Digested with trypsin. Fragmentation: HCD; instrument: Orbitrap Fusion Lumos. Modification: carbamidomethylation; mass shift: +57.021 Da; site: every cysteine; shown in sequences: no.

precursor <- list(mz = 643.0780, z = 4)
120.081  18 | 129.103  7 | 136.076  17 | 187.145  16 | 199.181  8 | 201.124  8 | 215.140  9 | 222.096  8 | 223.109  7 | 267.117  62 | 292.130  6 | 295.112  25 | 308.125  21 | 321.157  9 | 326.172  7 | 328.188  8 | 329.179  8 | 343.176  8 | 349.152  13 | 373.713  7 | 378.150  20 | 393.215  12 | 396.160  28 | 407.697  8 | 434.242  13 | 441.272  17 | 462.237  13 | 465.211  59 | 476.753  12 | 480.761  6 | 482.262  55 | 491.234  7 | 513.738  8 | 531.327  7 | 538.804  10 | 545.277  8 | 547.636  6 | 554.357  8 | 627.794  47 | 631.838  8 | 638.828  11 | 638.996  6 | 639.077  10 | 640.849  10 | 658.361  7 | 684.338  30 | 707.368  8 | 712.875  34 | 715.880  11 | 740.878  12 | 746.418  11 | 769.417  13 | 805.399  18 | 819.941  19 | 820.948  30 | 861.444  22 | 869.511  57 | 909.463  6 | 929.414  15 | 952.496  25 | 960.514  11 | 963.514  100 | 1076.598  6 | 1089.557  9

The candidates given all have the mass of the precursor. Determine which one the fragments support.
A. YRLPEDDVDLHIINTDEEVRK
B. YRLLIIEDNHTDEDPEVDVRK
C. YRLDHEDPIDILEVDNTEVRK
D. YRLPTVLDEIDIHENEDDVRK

Answer C: YRLDHEDPIDILEVDNTEVRK.

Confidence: 0.99
Annotation: b7++ = 465.211 | b10++ = 627.794 | b11++ = 684.338 | y14++ = 820.948 | y7+ = 861.444 | b13++ = 805.399 | Imm-Y = 136.076 | b7+ = 929.414 | b12++ = 740.878 | prec-NH3++++ = 638.828 | y12++ = 715.880 | y8+ = 960.514 | y6+ = 746.418 | prec-NH3++++ M+1 = 639.077 | y9+ = 1089.557 | b6++ = 407.697 | y9++ = 545.277 | b8++ = 513.738 | y12-NH3++ = 707.368 | b5++ = 343.176 | y11++ = 658.361 | y1-H2O+ = 129.103 | DPI internal = 326.172 | y6++ = 373.713 | y4+ = 531.327 | y8++ = 480.761 | y14+++ = 547.636